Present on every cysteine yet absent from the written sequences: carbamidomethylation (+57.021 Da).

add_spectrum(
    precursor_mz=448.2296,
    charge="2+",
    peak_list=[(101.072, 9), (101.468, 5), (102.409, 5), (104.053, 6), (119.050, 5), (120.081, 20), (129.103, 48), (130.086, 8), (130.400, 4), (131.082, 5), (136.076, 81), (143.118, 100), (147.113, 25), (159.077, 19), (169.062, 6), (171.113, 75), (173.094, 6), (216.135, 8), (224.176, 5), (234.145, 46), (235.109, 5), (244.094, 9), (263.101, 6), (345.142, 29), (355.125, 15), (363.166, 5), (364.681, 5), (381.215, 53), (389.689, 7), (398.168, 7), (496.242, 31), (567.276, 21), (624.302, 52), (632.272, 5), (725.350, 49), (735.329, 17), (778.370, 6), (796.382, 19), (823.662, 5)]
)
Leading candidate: VATGADFSK [secure, 99%]
Mods: none | Elemental formula: C39H62N10O14 | Theoretical neutral mass: 894.4447 Da | Error: -0.1 ppm | Intensity explained: 78% | Bond coverage: 8 of 8 | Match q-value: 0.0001 | From protein: ACB domain-containing protein (NCU06346, Q7S9W0) | Location: 33-41
Annotation:
147.113,y1
234.145,y2
381.215,y3
496.242,y4
567.276,y5
624.302,y6
725.350,y7
796.382,y8
171.113,b2
129.103,y1-18
130.086,y1-17
216.135,y2-18
778.370,y8-18
389.689,y8-18(2+)
143.118,a2
131.082,TG-28 internal
159.077,TG internal
173.094,AT internal
235.109,FS internal
244.094,GAD internal
263.101,DF internal
345.142,TGAD internal
120.081,imm. F

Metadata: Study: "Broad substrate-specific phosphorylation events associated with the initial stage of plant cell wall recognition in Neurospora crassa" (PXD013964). Taxon: Neurospora crassa. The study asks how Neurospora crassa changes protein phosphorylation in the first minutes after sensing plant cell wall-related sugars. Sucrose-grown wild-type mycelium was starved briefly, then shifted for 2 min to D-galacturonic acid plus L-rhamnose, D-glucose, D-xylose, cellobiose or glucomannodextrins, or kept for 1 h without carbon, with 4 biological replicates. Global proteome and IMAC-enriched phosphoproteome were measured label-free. Experimental condition: strain: FGSC 2489; genotype: wild type; medium: Vogel's salts, pre-grown on 2% sucrose; treatment: D-xylose; dose: 2 mM; time: 2 minute. Peptides were generated by digestion with trypsin. MS used: Q Exactive.